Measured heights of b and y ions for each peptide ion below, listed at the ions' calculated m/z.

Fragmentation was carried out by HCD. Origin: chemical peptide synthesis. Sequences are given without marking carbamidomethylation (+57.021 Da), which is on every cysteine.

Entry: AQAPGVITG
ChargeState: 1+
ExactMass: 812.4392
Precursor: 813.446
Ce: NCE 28
#Mass	Abund	label
200.103	7	b2
271.140	8	b3
290.171	3	y3
425.214	3	b5
524.283	32	b6
543.314	100	y6
614.351	24	y7
637.367	24	b7
738.414	6	b8

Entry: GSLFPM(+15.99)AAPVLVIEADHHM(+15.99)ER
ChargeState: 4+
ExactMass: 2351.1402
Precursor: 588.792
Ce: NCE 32
#Mass	Abund	label
145.061	8	b2
175.119	14	y1
258.145	36	b3
304.162	7	y2
363.161	18	y5^2+
385.173	3	y9^3+
405.213	10	b4
420.674	3	y6^2+
451.197	8	y3
456.193	16	y7^2+
502.266	5	b5
520.714	34	y8^2+
521.265	8	y13^3+
577.256	69	y9^2+
588.256	19	y4
617.634	3	y16^3+
626.791	49	y10^2+
649.301	13	b6
649.985	72	y17^3+
683.333	68	y11^2+
699.008	7	y18^3+
720.339	22	b7
725.315	21	y5
732.867	16	y12^2+
781.393	100	y13^2+
791.376	10	b8
816.912	8	y14^2+
840.342	11	y6
852.430	20	y15^2+
911.379	16	y7
925.948	6	y16^2+
987.497	8	b10
1040.421	23	y8
1100.581	3	b11
1153.505	21	y9
1252.574	7	y10
1365.658	3	y11

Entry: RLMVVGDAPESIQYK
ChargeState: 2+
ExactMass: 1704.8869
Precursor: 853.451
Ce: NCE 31
#Mass	Abund	label
147.113	25	y1
310.176	65	y2
401.233	3	b3
421.731	2	b8^2+
438.235	30	y3
470.258	6	b9^2+
500.301	10	b4
534.779	9	b10^2+
551.319	7	y4
578.295	17	b11^2+
599.370	15	b5
638.351	18	y5
656.391	3	b6
698.866	3	b13^2+
771.418	100	b7
780.398	12	b14^2+
842.455	71	b8
864.446	18	y7
935.483	42	y8
1068.551	35	b10
1107.532	7	y10
1155.583	29	b11
1206.600	3	y11
1268.667	51	b12
1396.725	56	b13
1559.789	13	b14

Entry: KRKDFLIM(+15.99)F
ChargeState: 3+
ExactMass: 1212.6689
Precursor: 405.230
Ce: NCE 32
#Mass	Abund	label
166.086	43	y1
264.666	4	b4^2+
285.203	5	b2
313.122	5	y2
338.200	4	b5^2+
394.742	60	b6^2+
413.298	1	b3
451.285	100	b7^2+
524.802	5	b8^2+
528.325	5	b4
675.394	9	b5
788.478	20	b6
901.562	2	b7

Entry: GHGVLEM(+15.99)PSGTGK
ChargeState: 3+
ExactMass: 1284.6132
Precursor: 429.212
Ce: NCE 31
#Mass	Abund	label
147.113	13	y1
195.088	21	b2
204.134	14	y2
252.109	11	b3
273.648	23	y6^2+
297.156	5	b6^2+
305.182	10	y3
347.165	2	y7^2+
351.178	17	b4
362.203	25	y4
370.673	3	b7^2+
449.235	29	y5
464.262	27	b5
546.288	100	y6
593.304	48	b6
693.324	3	y7
740.340	7	b7

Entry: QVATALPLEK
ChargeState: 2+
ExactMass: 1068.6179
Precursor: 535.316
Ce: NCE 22
#Mass	Abund	label
147.113	7	y1
228.134	41	b2
276.155	4	y2
299.171	10	b3
386.234	24	y7^2+
389.239	2	y3
400.219	4	b4
421.753	17	y8^2+
471.256	2	b5
486.292	79	y4
584.340	4	b6
599.376	51	y5
670.413	63	y6
771.461	40	y7
794.477	1	b8
842.498	100	y8
923.520	2	b9
941.567	4	y9

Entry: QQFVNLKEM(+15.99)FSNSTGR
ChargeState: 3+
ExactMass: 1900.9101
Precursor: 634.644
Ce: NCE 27
#Mass	Abund	label
175.119	8	y1
232.140	5	y2
257.124	18	b2
333.188	6	y3
384.685	2	y7^2+
404.193	3	b3
420.220	14	y4
458.203	3	y8^2+
503.261	5	b4
534.263	24	y5
586.772	33	y10^2+
621.295	36	y6
643.314	33	y11^2+
700.335	100	y12^2+
730.388	2	b6
741.856	5	b12^2+
749.870	47	y13^2+
768.363	27	y7
823.404	70	y14^2+
887.433	5	y15^2+
915.399	9	y8
1044.442	20	y9
1172.536	5	y10

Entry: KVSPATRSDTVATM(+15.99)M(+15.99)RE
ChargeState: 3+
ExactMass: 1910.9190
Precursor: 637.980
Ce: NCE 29
#Mass	Abund	label
148.060	5	y1
228.171	12	b2
315.203	7	b3
471.754	9	b9^2+
571.812	2	b11^2+
607.330	2	b12^2+
699.280	2	y5
715.324	5	y12^2+
770.317	5	y6
799.369	35	y14^2+
842.885	100	y15^2+
892.419	37	y16^2+
970.433	2	y8

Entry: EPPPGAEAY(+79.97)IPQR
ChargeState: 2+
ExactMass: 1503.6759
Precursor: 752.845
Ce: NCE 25
#Mass	Abund	label
175.119	2	y1
227.103	3	b2
400.230	16	y3
513.314	4	y4
591.271	4	y10^2+
639.798	100	y11^2+
688.324	6	y12^2+
756.344	5	y5
827.381	9	y6
956.424	5	y7
1027.461	3	y8
1084.482	3	y9
1181.535	10	y10
1278.588	6	y11

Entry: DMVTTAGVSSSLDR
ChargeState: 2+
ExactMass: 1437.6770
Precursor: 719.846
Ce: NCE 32
#Mass	Abund	label
175.119	26	y1
247.075	83	b2
290.146	4	y2
346.143	23	b3
403.230	2	y3
447.191	8	b4
490.262	6	y4
577.294	14	y5
664.326	58	y6
676.297	3	b7
763.394	17	y7
820.416	100	y8
891.453	60	y9
992.501	52	y10
1093.548	74	y11
1192.617	11	y12

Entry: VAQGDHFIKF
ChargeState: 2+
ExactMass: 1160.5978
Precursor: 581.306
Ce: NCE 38
#Mass	Abund	label
166.086	74	y1
171.113	75	b2
294.181	100	y2
299.171	10	b3
304.643	2	b6^2+
346.200	2	y5^2+
407.265	11	y3
432.224	4	y7^2+
471.220	4	b5
496.253	4	y8^2+
531.772	8	y9^2+
554.334	13	y4
608.279	39	b6
691.393	20	y5
755.347	42	b7
806.420	3	y6
863.441	24	y7
868.431	9	b8
991.500	5	y8
1062.537	15	y9

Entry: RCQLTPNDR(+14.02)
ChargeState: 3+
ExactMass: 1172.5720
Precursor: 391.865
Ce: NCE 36
#Mass	Abund	label
189.135	44	y1
223.102	8	b3^2+
258.132	9	y4^2+
304.162	8	y2
317.139	31	b2
330.168	9	b5^2+
418.204	27	y3
445.198	95	b3
515.257	100	y4
558.282	25	b4
616.305	6	y5
659.329	2	b5